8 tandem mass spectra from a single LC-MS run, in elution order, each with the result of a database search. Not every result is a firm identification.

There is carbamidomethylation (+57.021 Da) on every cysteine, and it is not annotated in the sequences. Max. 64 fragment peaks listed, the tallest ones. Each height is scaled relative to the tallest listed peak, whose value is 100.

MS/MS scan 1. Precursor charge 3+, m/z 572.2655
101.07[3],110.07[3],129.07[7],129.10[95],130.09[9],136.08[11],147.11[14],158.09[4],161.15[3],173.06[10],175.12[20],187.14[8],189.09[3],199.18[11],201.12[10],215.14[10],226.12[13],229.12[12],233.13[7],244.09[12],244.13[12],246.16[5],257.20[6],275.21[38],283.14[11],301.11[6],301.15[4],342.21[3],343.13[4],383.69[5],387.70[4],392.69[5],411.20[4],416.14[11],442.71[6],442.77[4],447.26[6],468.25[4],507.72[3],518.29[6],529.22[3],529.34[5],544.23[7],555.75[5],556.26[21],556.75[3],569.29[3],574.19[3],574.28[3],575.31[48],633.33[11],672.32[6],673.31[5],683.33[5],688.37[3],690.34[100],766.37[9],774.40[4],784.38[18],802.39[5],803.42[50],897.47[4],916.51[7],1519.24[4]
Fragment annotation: none
Best candidate: unknown

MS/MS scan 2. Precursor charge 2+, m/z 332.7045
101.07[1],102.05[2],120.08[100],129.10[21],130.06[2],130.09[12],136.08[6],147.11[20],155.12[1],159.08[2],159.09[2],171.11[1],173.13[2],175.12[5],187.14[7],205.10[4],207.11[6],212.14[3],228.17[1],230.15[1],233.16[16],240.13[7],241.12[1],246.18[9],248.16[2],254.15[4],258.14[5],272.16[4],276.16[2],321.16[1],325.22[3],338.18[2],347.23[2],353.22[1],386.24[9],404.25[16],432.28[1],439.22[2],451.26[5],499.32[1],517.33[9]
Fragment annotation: none
Best candidate: no peptide assigned

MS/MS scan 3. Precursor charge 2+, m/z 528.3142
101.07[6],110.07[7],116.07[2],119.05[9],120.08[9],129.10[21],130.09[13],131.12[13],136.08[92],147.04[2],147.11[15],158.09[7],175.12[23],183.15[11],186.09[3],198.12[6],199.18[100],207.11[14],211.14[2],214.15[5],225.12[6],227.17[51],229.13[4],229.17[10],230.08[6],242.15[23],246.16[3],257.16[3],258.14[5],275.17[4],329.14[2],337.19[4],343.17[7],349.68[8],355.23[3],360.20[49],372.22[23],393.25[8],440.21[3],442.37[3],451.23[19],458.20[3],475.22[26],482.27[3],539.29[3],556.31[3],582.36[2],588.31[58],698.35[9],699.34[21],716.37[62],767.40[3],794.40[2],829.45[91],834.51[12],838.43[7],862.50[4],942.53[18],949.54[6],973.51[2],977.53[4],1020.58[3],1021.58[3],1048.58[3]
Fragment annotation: imm Q = 101.07 | imm F = 120.08 | y1-H2O+ = 129.10 | y1-NH3+ = 130.09 | y1+ = 147.11 | a2+ = 199.18 | b2+ = 227.17 | y2-H2O+ = 257.16 | y2-NH3+ = 258.14 | y2+ = 275.17 | y3+ = 372.22 | y7+ = 829.45 | y8+ = 942.53
Best candidate: LLFNVPPQK [moderate]

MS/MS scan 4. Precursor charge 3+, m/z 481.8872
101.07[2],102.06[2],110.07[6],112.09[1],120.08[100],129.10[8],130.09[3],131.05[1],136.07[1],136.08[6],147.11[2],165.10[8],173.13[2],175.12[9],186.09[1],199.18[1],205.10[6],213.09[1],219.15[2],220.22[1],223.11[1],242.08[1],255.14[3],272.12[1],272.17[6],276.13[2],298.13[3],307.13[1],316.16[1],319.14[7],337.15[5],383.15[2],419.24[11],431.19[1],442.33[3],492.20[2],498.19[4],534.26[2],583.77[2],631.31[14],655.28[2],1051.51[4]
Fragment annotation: none
Best candidate: no reliable match

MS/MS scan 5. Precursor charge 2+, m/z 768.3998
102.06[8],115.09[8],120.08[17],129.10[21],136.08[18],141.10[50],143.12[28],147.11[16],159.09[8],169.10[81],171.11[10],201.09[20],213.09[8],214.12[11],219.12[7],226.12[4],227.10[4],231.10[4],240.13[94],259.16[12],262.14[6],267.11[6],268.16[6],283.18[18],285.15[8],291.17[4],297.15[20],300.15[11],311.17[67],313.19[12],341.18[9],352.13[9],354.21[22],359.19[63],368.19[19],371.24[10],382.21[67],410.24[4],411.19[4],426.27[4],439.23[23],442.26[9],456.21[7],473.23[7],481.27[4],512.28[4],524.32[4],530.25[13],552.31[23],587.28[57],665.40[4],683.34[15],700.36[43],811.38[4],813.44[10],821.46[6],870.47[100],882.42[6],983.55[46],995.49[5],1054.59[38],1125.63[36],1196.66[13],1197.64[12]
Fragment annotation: imm E = 102.06 | y1-H2O+ = 129.10 | imm Y = 136.08 | y1+ = 147.11 | b2+ = 201.09 | b3+ = 300.15 | y7+ = 811.38 | y8+ = 882.42 | y9+ = 995.49
Best candidate: AEVIQLAGYIDSEK [low]
Probably mixed in: GIPAAAAIGIIGGNPDK, 2+, precursor 767.93. Ions: b2+ = 171.11 | y2+ = 262.14 | b3+ = 268.16 | y3+ = 359.19 | b5+ = 410.24 | y4+ = 473.23 | b6+ = 481.27 | y5+ = 530.25 | b7+ = 552.31 | y6+ = 587.28 | b8+ = 665.40 | y7+ = 700.36 | y8+ = 813.44 | y9+ = 870.47 | y10+ = 983.55 | y11+ = 1054.59 | y12+ = 1125.63 | y13+ = 1196.66

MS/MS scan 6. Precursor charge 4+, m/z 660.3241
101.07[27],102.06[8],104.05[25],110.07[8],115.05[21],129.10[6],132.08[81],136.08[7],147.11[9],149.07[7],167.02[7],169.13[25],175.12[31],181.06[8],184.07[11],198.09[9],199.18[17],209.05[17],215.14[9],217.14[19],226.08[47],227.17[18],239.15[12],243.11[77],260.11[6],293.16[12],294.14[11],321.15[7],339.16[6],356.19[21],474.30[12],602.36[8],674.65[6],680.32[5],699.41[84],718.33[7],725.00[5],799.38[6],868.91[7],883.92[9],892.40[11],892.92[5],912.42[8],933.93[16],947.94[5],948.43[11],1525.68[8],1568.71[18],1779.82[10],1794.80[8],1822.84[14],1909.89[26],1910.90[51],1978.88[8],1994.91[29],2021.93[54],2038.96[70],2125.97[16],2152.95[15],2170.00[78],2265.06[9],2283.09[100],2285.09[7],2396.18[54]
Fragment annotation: none
Best candidate: not identified

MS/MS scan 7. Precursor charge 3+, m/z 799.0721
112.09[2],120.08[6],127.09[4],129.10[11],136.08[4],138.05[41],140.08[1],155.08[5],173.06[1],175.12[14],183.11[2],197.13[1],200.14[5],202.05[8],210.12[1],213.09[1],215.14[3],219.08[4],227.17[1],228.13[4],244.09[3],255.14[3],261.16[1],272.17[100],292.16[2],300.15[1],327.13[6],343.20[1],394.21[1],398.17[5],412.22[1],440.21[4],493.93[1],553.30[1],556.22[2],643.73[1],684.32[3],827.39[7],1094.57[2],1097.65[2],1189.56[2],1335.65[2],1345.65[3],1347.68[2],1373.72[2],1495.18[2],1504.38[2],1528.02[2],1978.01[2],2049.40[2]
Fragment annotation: none
Best candidate: unknown

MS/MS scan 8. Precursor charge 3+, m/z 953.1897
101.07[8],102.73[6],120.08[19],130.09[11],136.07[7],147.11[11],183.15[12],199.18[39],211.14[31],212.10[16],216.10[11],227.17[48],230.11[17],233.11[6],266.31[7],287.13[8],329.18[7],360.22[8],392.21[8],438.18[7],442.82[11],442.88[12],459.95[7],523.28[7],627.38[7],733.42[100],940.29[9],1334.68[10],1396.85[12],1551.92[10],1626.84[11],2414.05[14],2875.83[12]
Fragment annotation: imm Q = 101.07 | y1-NH3+ = 130.09 | imm Y = 136.07 | y1+ = 147.11 | int(IP-CO) = 183.15 | a2+ = 199.18 | int(IP) = 211.14 | int(SQ) = 216.10 | b2+ = 227.17 | int(SQA) = 287.13 | int(ISQ) = 329.18 | y3+ = 360.22 | y4+ = 523.28 | y6+ = 733.42 | y12+ = 1334.68
Best candidate: ILISQALENDLTIVTTDGNIPLYNVK [low]

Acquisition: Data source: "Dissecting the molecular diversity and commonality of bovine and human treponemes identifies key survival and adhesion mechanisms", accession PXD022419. Conditions of this sample: material: cell pellet. The enzyme used for digestion was trypsin. Tandem mass spectra were obtained on Q Exactive.